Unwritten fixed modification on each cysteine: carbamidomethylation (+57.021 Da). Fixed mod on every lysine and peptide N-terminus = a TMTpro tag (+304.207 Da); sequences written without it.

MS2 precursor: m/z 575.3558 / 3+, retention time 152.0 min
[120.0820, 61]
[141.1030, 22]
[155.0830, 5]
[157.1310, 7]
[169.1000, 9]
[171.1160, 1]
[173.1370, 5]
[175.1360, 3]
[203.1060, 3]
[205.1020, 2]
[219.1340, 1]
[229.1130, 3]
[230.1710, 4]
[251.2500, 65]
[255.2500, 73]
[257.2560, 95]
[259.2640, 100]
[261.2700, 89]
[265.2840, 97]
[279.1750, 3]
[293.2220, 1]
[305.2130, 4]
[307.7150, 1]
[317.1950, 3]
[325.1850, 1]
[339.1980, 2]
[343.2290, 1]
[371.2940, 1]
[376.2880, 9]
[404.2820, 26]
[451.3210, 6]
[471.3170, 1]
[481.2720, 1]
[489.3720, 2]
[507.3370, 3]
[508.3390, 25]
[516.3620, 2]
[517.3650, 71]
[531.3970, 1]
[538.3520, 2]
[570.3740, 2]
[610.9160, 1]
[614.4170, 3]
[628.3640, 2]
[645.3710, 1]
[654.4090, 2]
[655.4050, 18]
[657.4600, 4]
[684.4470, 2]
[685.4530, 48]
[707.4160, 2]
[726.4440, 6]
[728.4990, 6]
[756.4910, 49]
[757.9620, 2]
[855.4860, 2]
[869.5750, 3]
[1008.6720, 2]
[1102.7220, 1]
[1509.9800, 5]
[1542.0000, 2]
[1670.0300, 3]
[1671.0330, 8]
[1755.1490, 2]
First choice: VIPAALEAFGK
Conf.: 0.99
Molecular formula: C69[13C]14H136N14[15N]4O20; Calculated monoisotopic mass: 1723.0529 Da; Bonds covered: 10 of 10; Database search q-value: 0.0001; Measured neutral mass: 1723.046 Da; Order not fixed by the main ion series: none
Marked peaks:
  120.0820 F immonium
  305.2130 intact tag
  376.2880 a1
  404.2820 b1
  451.3210 y1
  489.3720 a2
  508.3390 y2
  517.3650 b2
  614.4170 b3
  655.4050 y3
  657.4600 a4
  685.4530 b4
  726.4440 y4
  728.4990 a5
  756.4910 b5
  855.4860 y5
  869.5750 b6

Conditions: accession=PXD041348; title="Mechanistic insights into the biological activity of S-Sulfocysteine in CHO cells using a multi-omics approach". The origin of the sample is Cricetulus griseus. Sample conditions: run type: fraction series; strain: CHO-K1 GS; material: cells; extract: tryptic peptides, high pH reversed-phase fraction; fraction: fraction 4. The peptides result from digestion with trypsin. Mass spectrometer: timsTOF Pro.